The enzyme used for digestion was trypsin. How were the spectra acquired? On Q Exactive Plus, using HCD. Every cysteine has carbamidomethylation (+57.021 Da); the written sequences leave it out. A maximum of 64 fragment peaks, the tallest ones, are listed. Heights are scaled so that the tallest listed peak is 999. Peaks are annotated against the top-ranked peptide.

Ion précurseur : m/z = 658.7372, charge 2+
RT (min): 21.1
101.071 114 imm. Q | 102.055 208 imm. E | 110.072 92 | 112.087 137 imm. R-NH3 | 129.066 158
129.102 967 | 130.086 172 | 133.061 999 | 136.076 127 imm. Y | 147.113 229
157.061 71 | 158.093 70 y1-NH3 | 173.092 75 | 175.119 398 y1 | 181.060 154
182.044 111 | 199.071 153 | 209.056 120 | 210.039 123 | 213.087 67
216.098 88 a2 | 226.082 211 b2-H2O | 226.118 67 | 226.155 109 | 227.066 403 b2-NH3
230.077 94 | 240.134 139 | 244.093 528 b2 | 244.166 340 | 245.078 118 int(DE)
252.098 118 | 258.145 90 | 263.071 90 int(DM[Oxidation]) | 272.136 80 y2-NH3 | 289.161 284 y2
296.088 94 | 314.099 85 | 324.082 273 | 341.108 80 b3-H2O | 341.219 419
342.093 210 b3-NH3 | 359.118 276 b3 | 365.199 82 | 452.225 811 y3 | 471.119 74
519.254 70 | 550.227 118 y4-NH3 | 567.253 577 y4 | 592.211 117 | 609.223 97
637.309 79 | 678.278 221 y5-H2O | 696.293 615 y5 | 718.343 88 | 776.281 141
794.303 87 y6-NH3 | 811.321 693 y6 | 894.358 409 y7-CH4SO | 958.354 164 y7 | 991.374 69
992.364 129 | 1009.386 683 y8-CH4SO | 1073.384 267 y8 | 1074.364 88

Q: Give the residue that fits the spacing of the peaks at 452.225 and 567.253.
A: A difference of 115.028 is observed; it matches aspartate (D), residue mass 115.027.

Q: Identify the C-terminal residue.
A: That is arginine (R).

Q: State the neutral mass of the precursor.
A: Result 1315.460 Da; calc: (m/z − 1.00728) × 2.

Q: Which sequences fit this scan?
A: DQDM[Oxidation]DEDYNR
Estimated probability: 0.99

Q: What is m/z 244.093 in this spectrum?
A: That's b2 at m/z 244.093, in other words the first 2 residues (DQ), charge 1+.

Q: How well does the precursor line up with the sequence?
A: By calculation the m/z is 658.7384, which means an error of -1.8 ppm.

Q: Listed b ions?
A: b2 and b3.